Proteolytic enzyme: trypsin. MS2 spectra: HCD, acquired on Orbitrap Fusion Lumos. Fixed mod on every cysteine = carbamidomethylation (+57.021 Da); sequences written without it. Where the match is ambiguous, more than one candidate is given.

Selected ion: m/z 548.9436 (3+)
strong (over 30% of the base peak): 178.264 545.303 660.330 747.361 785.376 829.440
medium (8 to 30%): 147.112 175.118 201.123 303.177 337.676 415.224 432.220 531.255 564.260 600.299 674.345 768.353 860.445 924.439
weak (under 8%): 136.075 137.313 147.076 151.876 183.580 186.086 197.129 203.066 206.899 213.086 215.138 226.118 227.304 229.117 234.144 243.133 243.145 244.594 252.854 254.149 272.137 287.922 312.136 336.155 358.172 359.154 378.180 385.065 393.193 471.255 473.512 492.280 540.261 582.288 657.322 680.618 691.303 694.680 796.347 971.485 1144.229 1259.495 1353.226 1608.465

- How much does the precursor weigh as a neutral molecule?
  Applying (m/z − 1.00728) × 3 yields 1643.809 Da.

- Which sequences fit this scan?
  NKDLEGQLSDLEQR
Estimated confidence: 99%
Could also be: none close

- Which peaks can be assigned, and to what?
  175.12  y1 +R
303.18  y2 +Q
432.22  y3 +E
545.30  y4 +L
660.33  y5 +D
747.36  y6 +S
860.45  y7 +L
243.15  b2 +NK
358.17  b3 +D
471.26  b4 +L
600.30  b5 +E
657.32  b6 +G
785.38  b7 +Q
393.19  b7++
971.49  y8-NH3
226.12  b2-NH3
582.29  b5-H2O
768.35  b7-NH3
186.09  internal GQ
201.12  internal LS
203.07  internal SD
215.14  internal LE-CO
229.12  internal DL
243.13  internal LE

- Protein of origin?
  Homer protein homolog 1 (HOMER1, A0A2I3MSS7, Papio anubis), residues 298 to 311.

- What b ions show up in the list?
  b2, b3, b4, b5, b6 and b7.